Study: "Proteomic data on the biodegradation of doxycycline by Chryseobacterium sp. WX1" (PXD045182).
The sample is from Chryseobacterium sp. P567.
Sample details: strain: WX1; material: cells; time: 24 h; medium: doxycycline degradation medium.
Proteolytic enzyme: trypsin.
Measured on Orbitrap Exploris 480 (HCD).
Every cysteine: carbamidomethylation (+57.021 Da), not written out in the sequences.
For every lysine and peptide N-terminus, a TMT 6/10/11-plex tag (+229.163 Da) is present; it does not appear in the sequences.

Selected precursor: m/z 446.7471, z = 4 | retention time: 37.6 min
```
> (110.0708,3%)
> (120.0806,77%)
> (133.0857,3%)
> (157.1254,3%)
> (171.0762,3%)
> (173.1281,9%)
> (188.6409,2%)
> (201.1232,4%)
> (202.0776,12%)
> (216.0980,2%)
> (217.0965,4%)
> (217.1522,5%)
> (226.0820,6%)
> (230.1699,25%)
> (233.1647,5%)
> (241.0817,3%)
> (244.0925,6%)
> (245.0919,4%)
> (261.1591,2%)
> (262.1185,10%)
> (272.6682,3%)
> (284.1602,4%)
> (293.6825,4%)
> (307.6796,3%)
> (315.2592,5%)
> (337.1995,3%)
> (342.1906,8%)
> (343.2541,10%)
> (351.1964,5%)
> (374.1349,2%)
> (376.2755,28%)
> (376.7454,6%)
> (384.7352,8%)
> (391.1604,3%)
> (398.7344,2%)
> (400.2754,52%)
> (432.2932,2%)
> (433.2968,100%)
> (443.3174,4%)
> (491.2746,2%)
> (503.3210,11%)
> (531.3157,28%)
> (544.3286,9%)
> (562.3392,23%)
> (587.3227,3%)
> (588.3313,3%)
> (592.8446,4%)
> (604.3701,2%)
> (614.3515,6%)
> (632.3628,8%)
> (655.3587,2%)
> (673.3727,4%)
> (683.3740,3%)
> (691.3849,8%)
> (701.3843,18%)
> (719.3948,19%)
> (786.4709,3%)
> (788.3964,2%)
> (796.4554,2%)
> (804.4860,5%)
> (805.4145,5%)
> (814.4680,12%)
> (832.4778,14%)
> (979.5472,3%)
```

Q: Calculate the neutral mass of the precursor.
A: 1782.959 Da [(m/z − 1.00728) × 4].

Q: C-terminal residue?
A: Lysine (K).

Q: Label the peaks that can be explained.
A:
m/z 376.28: y1
m/z 188.64: y1²⁺
m/z 433.30: y2
m/z 217.15: y2²⁺
m/z 562.34: y3
m/z 691.38: y4
m/z 343.25: b1
m/z 400.28: b2
m/z 531.32: b3
m/z 632.36: b4
m/z 719.39: b5
m/z 832.48: b6
m/z 979.55: b7
m/z 544.33: y3-H2O
m/z 272.67: y3-H2O²⁺
m/z 673.37: y4-H2O
m/z 788.40: y5-NH3
m/z 614.35: b4-H2O
m/z 701.38: b5-H2O
m/z 814.47: b6-H2O
m/z 315.26: a1
m/z 503.32: a3
m/z 604.37: a4
m/z 804.49: a6
m/z 173.13: internal SL-CO
m/z 201.12: internal SL
m/z 216.10: internal NE-CO
m/z 226.08: internal NE-H2O
m/z 233.16: internal LF-CO
m/z 244.09: internal NE
m/z 261.16: internal LF
m/z 262.12: internal FN
m/z 391.16: internal FNE
m/z 120.08: F immonium
m/z 230.17: cleaved tag

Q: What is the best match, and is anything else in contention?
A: IGMTSLFNEEGK - confident

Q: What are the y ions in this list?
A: y1, y2, y3 and y4.

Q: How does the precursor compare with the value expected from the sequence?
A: The mass error is +0.1 ppm, as the calculated m/z is 446.7471.

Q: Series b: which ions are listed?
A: b1, b2, b3, b4, b5, b6 and b7.